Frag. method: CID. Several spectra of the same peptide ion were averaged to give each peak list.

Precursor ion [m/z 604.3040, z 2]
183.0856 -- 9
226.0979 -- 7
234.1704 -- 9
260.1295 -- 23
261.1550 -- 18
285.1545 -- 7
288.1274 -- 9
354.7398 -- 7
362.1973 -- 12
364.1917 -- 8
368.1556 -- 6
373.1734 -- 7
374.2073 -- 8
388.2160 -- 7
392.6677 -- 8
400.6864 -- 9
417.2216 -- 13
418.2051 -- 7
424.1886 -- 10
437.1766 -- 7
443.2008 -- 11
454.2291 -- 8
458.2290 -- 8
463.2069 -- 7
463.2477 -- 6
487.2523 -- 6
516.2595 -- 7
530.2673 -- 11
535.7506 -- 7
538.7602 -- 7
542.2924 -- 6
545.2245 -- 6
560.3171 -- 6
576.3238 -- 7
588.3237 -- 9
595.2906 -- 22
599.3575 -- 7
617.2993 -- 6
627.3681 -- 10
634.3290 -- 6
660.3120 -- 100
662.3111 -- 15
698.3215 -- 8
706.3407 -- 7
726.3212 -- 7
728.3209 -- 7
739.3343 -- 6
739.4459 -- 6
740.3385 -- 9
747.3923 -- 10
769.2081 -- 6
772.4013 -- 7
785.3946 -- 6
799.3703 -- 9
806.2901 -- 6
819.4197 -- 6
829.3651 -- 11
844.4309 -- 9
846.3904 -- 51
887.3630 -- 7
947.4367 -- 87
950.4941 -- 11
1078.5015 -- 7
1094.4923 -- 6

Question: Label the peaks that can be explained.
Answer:
b2: 261.1550
int. TW: 288.1274
b3: 362.1973
y3: 417.2216
b4-H2O: 530.2673
y8-H2O²⁺: 538.7602
parent-H2O²⁺: 595.2906
y5: 660.3120
y6-NH3: 829.3651
y6: 846.3904
y7: 947.4367
y8: 1094.4923

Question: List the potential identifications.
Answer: LFTWGWNQR (99%)